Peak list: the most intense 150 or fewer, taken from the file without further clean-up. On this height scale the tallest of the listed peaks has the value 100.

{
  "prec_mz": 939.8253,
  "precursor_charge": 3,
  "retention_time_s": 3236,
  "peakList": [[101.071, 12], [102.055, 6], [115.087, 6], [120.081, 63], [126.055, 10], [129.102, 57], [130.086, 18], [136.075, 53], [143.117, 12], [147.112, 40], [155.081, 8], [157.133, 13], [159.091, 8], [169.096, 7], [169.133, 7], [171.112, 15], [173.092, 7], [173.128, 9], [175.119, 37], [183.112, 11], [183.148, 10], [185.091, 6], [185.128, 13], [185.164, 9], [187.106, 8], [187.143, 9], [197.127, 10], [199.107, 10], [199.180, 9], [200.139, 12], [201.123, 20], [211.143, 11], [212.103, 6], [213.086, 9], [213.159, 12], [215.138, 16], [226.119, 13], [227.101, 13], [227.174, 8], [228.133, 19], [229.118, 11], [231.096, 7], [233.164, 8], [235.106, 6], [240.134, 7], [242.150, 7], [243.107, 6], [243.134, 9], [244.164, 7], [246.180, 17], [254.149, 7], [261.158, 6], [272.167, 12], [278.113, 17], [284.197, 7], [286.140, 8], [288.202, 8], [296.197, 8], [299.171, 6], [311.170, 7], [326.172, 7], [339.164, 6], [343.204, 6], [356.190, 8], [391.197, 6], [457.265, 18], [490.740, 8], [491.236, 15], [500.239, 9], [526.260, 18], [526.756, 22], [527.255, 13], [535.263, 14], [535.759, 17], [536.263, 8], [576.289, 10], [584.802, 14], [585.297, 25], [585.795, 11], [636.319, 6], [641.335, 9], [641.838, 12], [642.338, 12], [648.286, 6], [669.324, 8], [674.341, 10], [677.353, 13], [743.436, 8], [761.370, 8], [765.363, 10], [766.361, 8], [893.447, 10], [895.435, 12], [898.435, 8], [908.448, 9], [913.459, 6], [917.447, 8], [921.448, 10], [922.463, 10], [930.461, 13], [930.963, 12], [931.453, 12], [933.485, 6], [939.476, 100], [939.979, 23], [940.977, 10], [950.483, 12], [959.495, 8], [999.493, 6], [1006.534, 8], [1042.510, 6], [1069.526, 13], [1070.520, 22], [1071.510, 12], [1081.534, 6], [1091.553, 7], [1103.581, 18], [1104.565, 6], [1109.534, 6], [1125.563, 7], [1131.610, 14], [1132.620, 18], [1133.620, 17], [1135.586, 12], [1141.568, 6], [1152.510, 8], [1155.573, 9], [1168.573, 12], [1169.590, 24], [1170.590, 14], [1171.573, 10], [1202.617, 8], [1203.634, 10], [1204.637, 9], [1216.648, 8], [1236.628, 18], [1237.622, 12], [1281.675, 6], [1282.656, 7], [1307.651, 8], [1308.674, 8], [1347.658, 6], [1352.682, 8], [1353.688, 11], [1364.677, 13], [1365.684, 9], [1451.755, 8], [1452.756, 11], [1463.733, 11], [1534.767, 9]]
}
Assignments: 147.112: y(1); 246.180: y(2); 173.128: y(3)(2+); 636.319: y(5); 765.363: y(6); 893.447: y(7); 1006.534: y(8); 1135.586: y(9); 1236.628: y(10); 1364.677: y(11); 1463.733: y(12); 1534.767: y(13); 1131.610: y(20)(2+); 187.106: b(2); 343.204: b(3); 898.435: b(8); 500.239: b(9)(2+); 1070.520: b(10); 535.759: b(10)(2+); 1169.590: b(11); 585.297: b(11)(2+); 1282.656: b(12); 641.838: b(12)(2+); 1353.688: b(13); 677.353: b(13)(2+); 1452.756: b(14); 129.102: y(1)-H2O; 130.086: y(1)-NH3; 1347.658: y(11)-NH3; 674.341: y(11)-NH3(2+); 169.096: b(2)-H2O; 491.236: b(9)-H2O(2+); 526.756: b(10)-H2O(2+); 576.289: b(11)-H2O(2+); 1042.510: a(10); 933.485: prec-H2O(3+); 284.197: int AVL; 299.171: int AVQ; 101.071: imm. Q; 102.055: imm. E; 527.255: b(10)-H2O(2+)+i; 536.263: b(10)(2+)+i; 585.795: b(11)(2+)+i; 642.338: b(12)(2+)+i; 766.361: y(6)+i; 1170.590: b(11)+i; 1237.622: y(10)+i; 1365.684: y(11)+i
Best match: SVRPN[Deamidated]DEVTAVLAVQTELKEC[Carbamidomethyl]MVVK selected as M+1 (0.90)
Modified residues: deamidation on N5 and carbamidomethylation on C21 | Molecular formula: C120H206N32O41S2 | Intensity explained: 34% | Bond coverage: 19 of 24 | From protein: Prolactin-inducible protein (PIP, P12273) | Observed mass: 2816.454 Da (M+1 peak) | Order taken from the database: S1-V2, P4-N5, D6-V8, C21-M22

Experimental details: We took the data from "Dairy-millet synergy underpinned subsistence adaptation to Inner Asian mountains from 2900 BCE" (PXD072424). Sample source (organism): Homo sapiens. Recorded for this sample: material: dental calculus; extract: EDTA demineralization, FASP tryptic digest. Digestion of the proteins employed trypsin. Note that the instrument was Q Exactive HF.